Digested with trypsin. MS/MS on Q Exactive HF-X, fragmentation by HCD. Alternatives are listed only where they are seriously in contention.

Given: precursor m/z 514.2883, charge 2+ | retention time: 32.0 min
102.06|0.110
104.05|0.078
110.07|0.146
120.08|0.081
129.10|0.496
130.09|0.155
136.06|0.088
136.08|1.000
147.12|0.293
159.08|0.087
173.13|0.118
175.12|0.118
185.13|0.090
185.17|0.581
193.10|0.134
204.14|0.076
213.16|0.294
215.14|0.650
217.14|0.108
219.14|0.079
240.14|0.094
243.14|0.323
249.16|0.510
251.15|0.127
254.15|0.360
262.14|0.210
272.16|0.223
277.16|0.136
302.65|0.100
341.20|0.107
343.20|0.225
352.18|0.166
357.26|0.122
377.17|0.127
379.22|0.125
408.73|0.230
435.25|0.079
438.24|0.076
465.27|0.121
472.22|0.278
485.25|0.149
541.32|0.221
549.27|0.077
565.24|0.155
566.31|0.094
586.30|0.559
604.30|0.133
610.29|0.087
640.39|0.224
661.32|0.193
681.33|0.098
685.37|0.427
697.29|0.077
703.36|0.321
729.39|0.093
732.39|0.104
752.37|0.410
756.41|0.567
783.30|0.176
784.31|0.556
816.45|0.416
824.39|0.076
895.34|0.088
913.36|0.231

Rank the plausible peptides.
ASIAVTGSHGK - 99%

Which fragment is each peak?
immonium H	110.07
y1-H2O	129.10
y1-NH3	130.09
y1	147.12
b2	159.08
y2	204.14
b3-H2O	254.15
b3	272.16
y3	341.20
b4	343.20
y9^2+	435.25
y5	485.25
y6	586.30
y7	685.37
y8	756.41

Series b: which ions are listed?
b2, b3 and b4.